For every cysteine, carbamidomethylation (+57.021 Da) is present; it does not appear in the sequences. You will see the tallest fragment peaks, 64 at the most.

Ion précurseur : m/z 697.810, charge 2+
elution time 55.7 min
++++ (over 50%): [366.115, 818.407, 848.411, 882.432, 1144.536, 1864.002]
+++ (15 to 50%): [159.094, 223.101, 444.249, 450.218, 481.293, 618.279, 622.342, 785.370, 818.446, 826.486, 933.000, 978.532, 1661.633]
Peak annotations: y7 785.370, y8 882.432, y10 1144.536
Assignment: SYDFPFGMGM[Oxidation]VK (about even); else SYDFPFGM[Oxidation]GMVK (about even)
These differ only in where the modification sits.
Protein: Solute carrier family 23 member 1 (Slc23a1, Q9Z2J0) | Location: 550-561

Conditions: The sample under study is from Mus musculus. Conditions of this sample: material: kidney. The protease here was trypsin. Source instrument: TripleTOF 5600.